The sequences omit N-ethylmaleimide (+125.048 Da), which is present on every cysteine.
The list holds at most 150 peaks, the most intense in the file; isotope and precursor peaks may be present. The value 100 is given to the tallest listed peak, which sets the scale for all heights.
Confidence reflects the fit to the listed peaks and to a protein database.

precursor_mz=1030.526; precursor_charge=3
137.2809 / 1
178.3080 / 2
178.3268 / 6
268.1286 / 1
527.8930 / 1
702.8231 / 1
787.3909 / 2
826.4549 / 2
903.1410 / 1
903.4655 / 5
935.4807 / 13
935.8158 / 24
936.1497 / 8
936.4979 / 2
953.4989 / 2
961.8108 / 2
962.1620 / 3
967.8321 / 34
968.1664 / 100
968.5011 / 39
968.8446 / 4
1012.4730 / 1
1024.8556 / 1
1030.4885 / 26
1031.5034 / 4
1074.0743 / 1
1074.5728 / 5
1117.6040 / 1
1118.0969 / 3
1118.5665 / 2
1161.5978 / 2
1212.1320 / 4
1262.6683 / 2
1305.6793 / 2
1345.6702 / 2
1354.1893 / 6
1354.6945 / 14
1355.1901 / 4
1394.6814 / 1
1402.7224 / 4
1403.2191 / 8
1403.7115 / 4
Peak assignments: 268.1286 b3-H2O, 826.4549 y15++, 935.4807 y27+++, 935.8158 y27+++ iso1, 936.1497 y27+++ iso2, 967.8321 y28+++, 968.1664 y28+++ iso1, 968.5011 y28+++ iso2, 1024.8556 prec-NH3+++, 1074.0743 y20++, 1117.6040 y21++, 1118.0969 y21++ iso1, 1305.6793 y25++, 1345.6702 y26-NH3++, 1354.1893 y26++, 1354.6945 y26++ iso1, 1355.1901 y26++ iso2, 1402.7224 y27++, 1403.2191 y27++ iso1, 1403.7115 y27++ iso2
Candidate: TSPPPSTTSSPGNLNPWTPRPPSLLSTGSR - 0.60 or none of these - 0.40

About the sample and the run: Organisms in this study: Yarrowia lipolytica and Rhodotorula toruloides. The sample: strain: IFO0880; material: cells; method: label-free data-dependent acquisition, Orbitrap Fusion Lumos. Protease used: trypsin. Ion dissociation was performed by HCD.